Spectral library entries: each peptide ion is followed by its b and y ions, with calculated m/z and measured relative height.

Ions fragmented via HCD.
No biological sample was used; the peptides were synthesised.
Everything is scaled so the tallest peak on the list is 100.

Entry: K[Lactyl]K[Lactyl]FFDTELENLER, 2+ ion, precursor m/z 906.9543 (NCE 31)
175.119 : 24 <y1>
304.162 : 9 <y2>
387.211 : 1 <y6^2>
401.239 : 61 <b2>
417.246 : 5 <y3>
531.289 : 19 <y4>
548.308 : 46 <b3>
660.331 : 13 <y5>
695.376 : 5 <b4>
773.415 : 18 <y6>
810.403 : 2 <b5>
902.458 : 3 <y7>
1003.505 : 30 <y8>
1118.532 : 37 <y9>
1153.578 : 1 <b8>
1265.601 : 44 <y10>
1396.663 : 1 <b10>
1412.669 : 100 <y11>
1509.747 : 1 <b11>
1612.785 : 6 <y12>

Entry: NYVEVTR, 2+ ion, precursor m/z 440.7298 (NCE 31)
175.119 : 24 <y1>
276.167 : 8 <y2>
278.114 : 20 <b2>
302.177 : 3 <y5^2>
375.235 : 16 <y3>
377.182 : 11 <b3>
383.708 : 1 <y6^2>
504.278 : 73 <y4>
603.346 : 100 <y5>
766.409 : 5 <y6>

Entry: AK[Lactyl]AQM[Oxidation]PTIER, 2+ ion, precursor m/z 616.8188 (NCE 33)
175.119 : 68 <y1>
272.160 : 76 <b2>
304.162 : 14 <y2>
343.198 : 29 <b3>
417.246 : 7 <y3>
471.256 : 7 <b4>
518.293 : 4 <y4>
581.300 : 4 <y9^2>
615.346 : 100 <y5>
618.292 : 4 <b5>
762.381 : 35 <y6>
890.440 : 30 <y7>
961.477 : 87 <y8>

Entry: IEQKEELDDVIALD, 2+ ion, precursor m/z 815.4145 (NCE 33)
243.134 : 33 <b2>
247.129 : 38 <y2>
318.166 : 7 <y3>
371.193 : 15 <b3>
550.759 : 81 <b9^2>
600.293 : 20 <b10^2>
628.330 : 12 <b5>
757.373 : 14 <b6>
870.457 : 11 <b7>
985.484 : 9 <b8>
1100.511 : 98 <b9>
1199.579 : 100 <b10>
1312.663 : 7 <b11>
1383.700 : 12 <b12>

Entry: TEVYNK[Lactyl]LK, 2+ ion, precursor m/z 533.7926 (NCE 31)
147.113 : 29 <y1>
231.098 : 100 <b2>
260.197 : 7 <y2>
330.166 : 22 <b3>
369.213 : 8 <y5^2>
404.198 : 1 <b6^2>
418.747 : 2 <y6^2>
460.313 : 3 <y3>
483.269 : 1 <y7^2>
574.356 : 22 <y4>
737.419 : 47 <y5>
836.488 : 61 <y6>
965.530 : 3 <y7>

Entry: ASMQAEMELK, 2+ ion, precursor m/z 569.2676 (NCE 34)
147.113 : 100 <y1>
159.076 : 32 <b2>
260.197 : 68 <y2>
389.239 : 16 <y3>
520.280 : 23 <y4>
649.323 : 25 <y5>
720.360 : 88 <y6>
848.418 : 55 <y7>
979.459 : 28 <y8>

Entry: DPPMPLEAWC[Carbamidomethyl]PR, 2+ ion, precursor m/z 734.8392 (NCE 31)
175.119 : 64 <y1>
213.087 : 52 <b2>
272.172 : 11 <y2>
310.140 : 82 <b3>
432.202 : 8 <y3>
441.180 : 28 <b4>
514.753 : 4 <y8^2>
538.233 : 1 <b5>
580.273 : 2 <y9^2>
618.282 : 3 <y4>
628.799 : 1 <y10^2>
651.317 : 1 <b6>
677.326 : 19 <y11^2>
689.319 : 23 <y5>
818.361 : 10 <y6>
931.445 : 4 <y7>
1028.498 : 100 <y8>
1159.539 : 11 <y9>
1256.591 : 45 <y10>

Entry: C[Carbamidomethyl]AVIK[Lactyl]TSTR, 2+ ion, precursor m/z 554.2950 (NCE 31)
175.119 : 23 <y1>
276.167 : 5 <y2>
332.685 : 2 <y5^2>
363.199 : 12 <y3>
373.199 : 1 <b6^2>
389.227 : 8 <y6^2>
438.761 : 2 <y7^2>
444.228 : 1 <b4>
464.246 : 41 <y4>
467.239 : 1 <b8^2>
664.362 : 83 <y5>
745.391 : 1 <b6>
777.446 : 100 <y6>
876.515 : 69 <y7>
933.471 : 1 <b8>
947.552 : 15 <y8>